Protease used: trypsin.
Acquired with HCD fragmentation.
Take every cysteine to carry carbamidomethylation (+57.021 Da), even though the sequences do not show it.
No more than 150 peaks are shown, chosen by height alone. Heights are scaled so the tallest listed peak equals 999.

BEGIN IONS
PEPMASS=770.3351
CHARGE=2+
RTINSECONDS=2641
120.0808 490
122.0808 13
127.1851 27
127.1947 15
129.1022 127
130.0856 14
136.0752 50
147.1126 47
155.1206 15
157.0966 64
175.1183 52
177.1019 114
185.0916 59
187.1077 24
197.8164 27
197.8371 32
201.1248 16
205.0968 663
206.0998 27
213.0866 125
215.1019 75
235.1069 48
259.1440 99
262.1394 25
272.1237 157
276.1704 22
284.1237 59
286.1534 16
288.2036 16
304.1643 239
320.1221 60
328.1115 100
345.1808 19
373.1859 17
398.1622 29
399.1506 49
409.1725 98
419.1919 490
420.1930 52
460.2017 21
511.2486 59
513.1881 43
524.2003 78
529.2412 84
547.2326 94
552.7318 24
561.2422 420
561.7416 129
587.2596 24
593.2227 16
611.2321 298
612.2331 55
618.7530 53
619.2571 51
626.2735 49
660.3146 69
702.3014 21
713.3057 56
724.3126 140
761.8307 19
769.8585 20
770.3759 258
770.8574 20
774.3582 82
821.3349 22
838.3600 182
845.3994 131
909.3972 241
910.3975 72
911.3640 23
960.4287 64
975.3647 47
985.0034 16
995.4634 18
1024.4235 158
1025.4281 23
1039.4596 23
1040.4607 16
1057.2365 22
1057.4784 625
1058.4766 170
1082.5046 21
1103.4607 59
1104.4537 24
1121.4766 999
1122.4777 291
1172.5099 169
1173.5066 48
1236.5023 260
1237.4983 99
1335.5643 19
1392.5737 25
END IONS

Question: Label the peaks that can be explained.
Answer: [(147.1126, "y1 +K"), (262.1394, "y2 +D"), (409.1725, "y3 +M[+15.9949]"), (524.2003, "y4 +D"), (611.2321, "y5 +S"), (724.3126, "y6 +L"), (838.3600, "y7 +N"), (909.3972, "y8 +A"), (1024.4235, "y9 +D"), (1121.4766, "y10 +P"), (561.2422, "y10(2+)"), (1236.5023, "y11 +D"), (618.7530, "y11(2+)"), (1335.5643, "y12 +V"), (205.0968, "b2 +FG"), (304.1643, "b3 +V"), (419.1919, "b4 +D"), (702.3014, "b7 +PDA"), (129.1022, "y1-H2O"), (130.0856, "y1-NH3"), (460.2017, "y4-CH4SO"), (547.2326, "y5-CH4SO"), (593.2227, "y5-H2O"), (660.3146, "y6-CH4SO"), (774.3582, "y7-CH4SO"), (821.3349, "y7-NH3"), (845.3994, "y8-CH4SO"), (960.4287, "y9-CH4SO"), (1057.4784, "y10-CH4SO"), (1103.4607, "y10-H2O"), (529.2412, "y10-CH4SO(2+)"), (552.7318, "y10-NH3(2+)"), (1172.5099, "y11-CH4SO"), (286.1534, "b3-H2O"), (177.1019, "a2"), (276.1704, "a3"), (157.0966, "internal-GV"), (185.0916, "internal-DP-CO"), (187.1077, "internal-VD-CO"), (201.1248, "internal-LS"), (213.0866, "internal-DP"), (215.1019, "internal-VD"), (272.1237, "internal-GVD"), (284.1237, "internal-PDA"), (328.1115, "internal-DPD"), (399.1506, "internal-DPDA"), (511.2486, "internal-PDANL"), (120.0808, "immonium F"), (206.0998, "b2 iso1"), (420.1930, "b4 iso1"), (561.7416, "y10(2+) iso1"), (612.2331, "y5 iso1"), (619.2571, "y11(2+) iso1"), (910.3975, "y8 iso1"), (1025.4281, "y9 iso1"), (1058.4766, "y10-CH4SO iso1"), (1122.4777, "y10 iso1"), (1173.5066, "y11-CH4SO iso1"), (1237.4983, "y11 iso1")]

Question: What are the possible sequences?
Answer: FGVDPDANLSDM[+15.9949]DK
Conf.: firm, 99%
Alternatives: none in contention

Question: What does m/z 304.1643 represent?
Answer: m/z 304.1643 is assigned as b3, that is, the first 3 residues (FGV), charge 1+.